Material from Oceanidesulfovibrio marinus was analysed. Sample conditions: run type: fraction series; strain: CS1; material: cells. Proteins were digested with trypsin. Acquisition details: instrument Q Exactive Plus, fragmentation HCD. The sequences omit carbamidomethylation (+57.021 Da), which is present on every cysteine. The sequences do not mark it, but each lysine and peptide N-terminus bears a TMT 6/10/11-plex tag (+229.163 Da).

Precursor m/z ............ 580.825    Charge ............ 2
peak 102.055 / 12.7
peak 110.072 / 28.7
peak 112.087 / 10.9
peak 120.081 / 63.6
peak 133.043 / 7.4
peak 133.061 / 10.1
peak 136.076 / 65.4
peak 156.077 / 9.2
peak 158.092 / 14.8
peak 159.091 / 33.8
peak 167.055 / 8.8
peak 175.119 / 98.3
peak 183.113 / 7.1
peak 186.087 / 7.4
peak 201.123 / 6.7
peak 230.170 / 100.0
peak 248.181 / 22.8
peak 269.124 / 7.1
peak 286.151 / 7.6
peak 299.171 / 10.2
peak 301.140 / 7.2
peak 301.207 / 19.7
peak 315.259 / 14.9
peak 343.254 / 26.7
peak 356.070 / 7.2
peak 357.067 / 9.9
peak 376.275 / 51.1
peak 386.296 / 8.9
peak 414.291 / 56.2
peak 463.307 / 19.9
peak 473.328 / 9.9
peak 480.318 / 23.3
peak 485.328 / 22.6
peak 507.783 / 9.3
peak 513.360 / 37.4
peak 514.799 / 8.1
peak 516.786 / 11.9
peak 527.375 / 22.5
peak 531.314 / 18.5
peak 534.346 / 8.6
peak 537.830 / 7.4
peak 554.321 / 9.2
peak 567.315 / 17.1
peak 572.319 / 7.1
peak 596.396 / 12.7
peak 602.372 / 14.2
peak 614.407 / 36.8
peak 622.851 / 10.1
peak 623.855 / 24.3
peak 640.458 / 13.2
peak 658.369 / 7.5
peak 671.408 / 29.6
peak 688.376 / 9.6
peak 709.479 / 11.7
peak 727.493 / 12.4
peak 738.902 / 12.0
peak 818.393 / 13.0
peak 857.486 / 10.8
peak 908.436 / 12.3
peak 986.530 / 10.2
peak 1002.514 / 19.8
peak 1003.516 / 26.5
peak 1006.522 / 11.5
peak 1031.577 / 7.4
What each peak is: 102.06 [imm. E] | 112.09 [imm. R-NH3] | 158.09 [y1-NH3] | 159.09 [imm. W] | 175.12 [y1] | 230.17 [tag ion] | 286.15 [y2-H2O] | 315.26 [a1] | 343.25 [b1] | 386.30 [a2] | 414.29 [b2] | 485.33 [b3] | 671.41 [b4] | 818.39 [y6] | 857.49 [b5] | 986.53 [b6]
Candidates:
1) LAAWWER - 0.98
PTMs: only the fixed ones; Share of listed intensity explained: 37%; Cleavages seen: 6 of 6; Species: Oceanidesulfovibrio marinus